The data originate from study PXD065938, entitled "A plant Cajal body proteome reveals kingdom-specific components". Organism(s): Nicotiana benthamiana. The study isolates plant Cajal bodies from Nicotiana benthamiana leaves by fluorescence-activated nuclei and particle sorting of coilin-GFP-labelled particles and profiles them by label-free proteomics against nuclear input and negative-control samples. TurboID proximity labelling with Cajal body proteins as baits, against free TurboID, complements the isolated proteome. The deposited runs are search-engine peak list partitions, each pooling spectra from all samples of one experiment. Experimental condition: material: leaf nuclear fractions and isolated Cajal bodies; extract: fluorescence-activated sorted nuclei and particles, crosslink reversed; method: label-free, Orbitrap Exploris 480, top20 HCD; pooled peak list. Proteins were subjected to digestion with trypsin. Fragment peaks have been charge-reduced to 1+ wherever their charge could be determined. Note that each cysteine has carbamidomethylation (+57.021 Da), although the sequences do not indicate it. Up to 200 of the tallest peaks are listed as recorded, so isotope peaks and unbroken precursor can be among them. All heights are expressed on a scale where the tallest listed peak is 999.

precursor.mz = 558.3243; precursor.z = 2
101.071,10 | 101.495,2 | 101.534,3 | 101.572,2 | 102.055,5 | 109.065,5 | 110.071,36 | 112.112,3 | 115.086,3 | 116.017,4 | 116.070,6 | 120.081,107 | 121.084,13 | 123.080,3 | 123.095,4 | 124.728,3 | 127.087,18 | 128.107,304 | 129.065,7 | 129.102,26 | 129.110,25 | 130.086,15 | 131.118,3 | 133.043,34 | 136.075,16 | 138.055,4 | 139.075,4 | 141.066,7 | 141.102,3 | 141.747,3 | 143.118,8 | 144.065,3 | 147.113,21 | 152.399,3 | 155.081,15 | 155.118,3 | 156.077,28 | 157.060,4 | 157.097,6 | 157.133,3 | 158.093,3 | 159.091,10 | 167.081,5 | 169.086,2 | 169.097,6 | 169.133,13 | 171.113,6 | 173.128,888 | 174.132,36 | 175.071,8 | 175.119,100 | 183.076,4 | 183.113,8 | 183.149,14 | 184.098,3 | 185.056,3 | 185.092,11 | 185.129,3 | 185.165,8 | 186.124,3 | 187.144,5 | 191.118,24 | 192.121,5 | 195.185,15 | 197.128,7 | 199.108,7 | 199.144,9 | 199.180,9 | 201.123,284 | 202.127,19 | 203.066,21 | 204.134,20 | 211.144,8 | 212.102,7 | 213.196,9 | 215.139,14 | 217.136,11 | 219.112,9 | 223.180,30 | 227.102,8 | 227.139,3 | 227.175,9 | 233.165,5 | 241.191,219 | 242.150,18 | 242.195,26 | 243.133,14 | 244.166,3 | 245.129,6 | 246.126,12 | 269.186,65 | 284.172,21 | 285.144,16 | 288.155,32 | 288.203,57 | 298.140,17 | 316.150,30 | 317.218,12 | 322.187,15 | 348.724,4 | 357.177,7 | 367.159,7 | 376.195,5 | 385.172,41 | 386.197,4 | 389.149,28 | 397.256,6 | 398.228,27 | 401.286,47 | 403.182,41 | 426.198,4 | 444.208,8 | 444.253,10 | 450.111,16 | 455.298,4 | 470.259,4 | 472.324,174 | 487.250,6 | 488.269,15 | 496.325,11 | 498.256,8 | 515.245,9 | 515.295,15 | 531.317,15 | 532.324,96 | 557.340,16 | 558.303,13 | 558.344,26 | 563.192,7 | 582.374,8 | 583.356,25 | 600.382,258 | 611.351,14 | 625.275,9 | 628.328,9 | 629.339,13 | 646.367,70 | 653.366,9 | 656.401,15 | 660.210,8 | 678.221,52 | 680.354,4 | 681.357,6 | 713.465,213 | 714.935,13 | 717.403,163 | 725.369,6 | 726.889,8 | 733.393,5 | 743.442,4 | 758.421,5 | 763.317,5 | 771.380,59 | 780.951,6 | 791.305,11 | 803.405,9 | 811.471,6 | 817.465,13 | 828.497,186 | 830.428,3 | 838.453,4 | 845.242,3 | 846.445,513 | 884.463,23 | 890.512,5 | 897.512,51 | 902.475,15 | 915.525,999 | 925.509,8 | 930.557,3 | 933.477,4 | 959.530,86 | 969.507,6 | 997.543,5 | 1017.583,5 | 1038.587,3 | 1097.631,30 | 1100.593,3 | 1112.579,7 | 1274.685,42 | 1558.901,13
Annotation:
175.119: y1+
288.203: y2+
401.286: y3+
472.324: y4+
600.382: y5+
713.465: y6+
828.497: y7+
915.525: y8+
201.123: b2+
288.155: b3+
403.182: b4+
158.093: y1-NH3+
455.298: y4-NH3+
583.356: y5-NH3+
348.724: y6-NH3++
811.471: y7-NH3+
897.512: y8-H2O+
183.113: b2-H2O+
385.172: b4-H2O+
498.256: b5-H2O+
173.128: a2+
157.133: int AL-CO
175.071: int SD-CO
185.056: int SD-H2O
185.129: int AL
199.180: int LL-CO
203.066: int SD
227.175: int LL
242.150: int LQ
298.140: int LSD-H2O
316.150: int LSD
357.177: int DLQ
444.208: int SDLQ
101.071: immonium Q
174.132: a2+ iso1
202.127: b2+ iso1
Leading candidate: SLSDLQALLR
Confidence in the match: 99%
Chemical formula: C48H86N14O16 | Mass error: -0.5 ppm | Share of listed intensity explained: 54% | Bond coverage: 8 of 9 | Neutral mass: 1114.634 Da | Order taken from the database: S1-L2